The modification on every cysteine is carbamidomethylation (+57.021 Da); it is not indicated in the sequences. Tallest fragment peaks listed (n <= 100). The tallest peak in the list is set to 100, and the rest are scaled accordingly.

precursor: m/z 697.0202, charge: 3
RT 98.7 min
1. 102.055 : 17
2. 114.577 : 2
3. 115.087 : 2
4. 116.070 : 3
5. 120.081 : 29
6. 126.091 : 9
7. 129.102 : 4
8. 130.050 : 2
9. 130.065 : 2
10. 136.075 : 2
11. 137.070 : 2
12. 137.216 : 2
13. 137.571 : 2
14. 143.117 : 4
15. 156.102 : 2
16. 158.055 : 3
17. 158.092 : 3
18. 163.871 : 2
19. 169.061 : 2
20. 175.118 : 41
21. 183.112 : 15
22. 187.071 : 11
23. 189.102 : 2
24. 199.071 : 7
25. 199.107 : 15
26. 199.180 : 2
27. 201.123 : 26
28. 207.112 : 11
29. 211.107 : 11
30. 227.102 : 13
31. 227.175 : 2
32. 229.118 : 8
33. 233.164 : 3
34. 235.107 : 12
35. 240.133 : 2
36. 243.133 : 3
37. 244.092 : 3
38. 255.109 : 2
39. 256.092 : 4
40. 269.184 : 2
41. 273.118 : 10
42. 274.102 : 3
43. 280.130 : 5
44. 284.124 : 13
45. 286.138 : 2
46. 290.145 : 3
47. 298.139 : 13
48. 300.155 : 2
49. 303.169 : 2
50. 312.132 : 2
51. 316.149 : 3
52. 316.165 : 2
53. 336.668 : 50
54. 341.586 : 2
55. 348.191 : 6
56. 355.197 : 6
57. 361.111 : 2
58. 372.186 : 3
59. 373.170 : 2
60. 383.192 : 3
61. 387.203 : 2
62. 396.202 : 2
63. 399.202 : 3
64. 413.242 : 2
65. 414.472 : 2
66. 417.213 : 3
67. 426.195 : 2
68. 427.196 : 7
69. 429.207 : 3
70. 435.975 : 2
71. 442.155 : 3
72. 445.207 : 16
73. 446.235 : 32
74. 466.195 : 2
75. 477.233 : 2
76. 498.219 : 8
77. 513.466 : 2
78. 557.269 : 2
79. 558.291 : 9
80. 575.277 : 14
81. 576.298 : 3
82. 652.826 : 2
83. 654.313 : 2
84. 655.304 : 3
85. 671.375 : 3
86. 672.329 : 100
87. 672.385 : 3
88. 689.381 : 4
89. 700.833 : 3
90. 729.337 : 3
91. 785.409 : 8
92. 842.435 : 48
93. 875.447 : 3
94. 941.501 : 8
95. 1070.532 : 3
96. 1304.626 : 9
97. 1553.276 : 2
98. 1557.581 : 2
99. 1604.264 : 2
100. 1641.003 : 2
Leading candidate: EVSFILGEGSEVGLPEGVDR
Confidence: almost certain
Competing matches: none found
Formula: C91H145N23O33 | Precursor mass error: +0.6 ppm | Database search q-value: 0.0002 | Protein match: peptidylprolyl isomerase (Bma-fkb-6, A0A1U7F428) | Protein positions: 171-190 | Measured neutral mass: 2088.039 Da
Peaks accounted for: 175.12 [y(1)]; 290.15 [y(2)]; 446.24 [y(4)]; 575.28 [y(5)]; 672.33 [y(6)]; 336.67 [y(6)++]; 785.41 [y(7)]; 842.44 [y(8)]; 941.50 [y(9)]; 700.83 [y(14)++]; 229.12 [b(2)]; 316.15 [b(3)]; 576.30 [b(5)]; 689.38 [b(6)]; 875.45 [b(8)]; 1304.63 [b(13)]; 158.09 [y(1)-NH3]; 273.12 [y(2)-NH3]; 372.19 [y(3)-NH3]; 429.21 [y(4)-NH3]; 557.27 [y(5)-H2O]; 654.31 [y(6)-H2O]; 655.30 [y(6)-NH3]; 211.11 [b(2)-H2O]; 298.14 [b(3)-H2O]; 445.21 [b(4)-H2O]; 558.29 [b(5)-H2O]; 671.38 [b(6)-H2O]; 102.06 [a(1)]; 201.12 [a(2)]; 169.06 [internal-GE-H2O]; 187.07 [internal-GE]; 199.11 [internal-PE-CO]; 199.18 [internal-IL-CO]; 207.11 [internal-SF-CO]; 227.10 [internal-PE]; 227.18 [internal-IL]; 235.11 [internal-SF]; 244.09 [internal-GEG]; 256.09 [internal-EGS-H2O]; 274.10 [internal-EGS]; 284.12 [internal-PEG]; 286.14 [internal-EVG]; 300.16 [internal-LGE]; 348.19 [internal-SFI]; 373.17 [internal-GSEV]; 383.19 [internal-PEGV]; 498.22 [internal-PEGVD]; 120.08 [imm. F]

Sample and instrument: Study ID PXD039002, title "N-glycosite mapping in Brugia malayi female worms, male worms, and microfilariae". The sample was taken from Brugia malayi. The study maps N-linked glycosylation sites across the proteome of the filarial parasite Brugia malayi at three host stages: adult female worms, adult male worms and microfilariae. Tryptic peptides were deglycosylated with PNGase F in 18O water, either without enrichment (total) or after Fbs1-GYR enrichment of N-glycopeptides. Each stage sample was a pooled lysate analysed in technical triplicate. The digestion used trypsin. Fragmentation: HCD; instrument: Q Exactive.